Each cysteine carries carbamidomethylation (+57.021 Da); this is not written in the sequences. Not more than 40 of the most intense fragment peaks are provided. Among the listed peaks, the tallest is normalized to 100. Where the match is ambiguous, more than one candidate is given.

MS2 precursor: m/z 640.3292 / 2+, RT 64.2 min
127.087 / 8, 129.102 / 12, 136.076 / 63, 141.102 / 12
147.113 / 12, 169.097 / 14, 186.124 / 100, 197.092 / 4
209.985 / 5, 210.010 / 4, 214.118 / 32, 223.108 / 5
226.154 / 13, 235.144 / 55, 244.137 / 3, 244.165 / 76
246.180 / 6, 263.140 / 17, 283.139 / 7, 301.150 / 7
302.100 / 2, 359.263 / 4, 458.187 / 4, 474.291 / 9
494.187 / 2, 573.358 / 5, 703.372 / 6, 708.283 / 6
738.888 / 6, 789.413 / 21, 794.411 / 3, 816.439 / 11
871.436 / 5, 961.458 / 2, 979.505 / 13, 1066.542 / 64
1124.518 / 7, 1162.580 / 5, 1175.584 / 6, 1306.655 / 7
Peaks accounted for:
- 129.102: y1-H2O
- 136.076: imm. Y
- 147.113: y1
- 186.124: a2
- 197.092: b2-NH3
- 214.118: b2
- 246.180: y2
- 283.139: b3-H2O
- 301.150: b3
- 359.263: y3
- 458.187: internal-NEVD
- 474.291: y4
- 494.187: internal-SYNE
- 573.358: y5
- 816.439: y7
- 979.505: y8
- 1066.542: y9
Proposed peptide: NVSYNEVDIVK - high, 99%
Modified residues: none; Calculated mass: 1278.6456 Da; Precursor mass error: -1.4 ppm; Matched intensity: 55%; Bonds covered: 8 of 10; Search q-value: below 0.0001; Protein's organism: Liquorilactobacillus hordei; Precursor neutral mass: 1278.644 Da

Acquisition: Recorded for this sample: organism: Liquorilactobacillus hordei; strain: TMW 1.1822; material: whole culture cells; treatment: none (single culture); time: 10 hour; medium: water kefir medium. The peptides come from proteins digested with trypsin. Data were collected with HCD fragmentation on Q Exactive HF.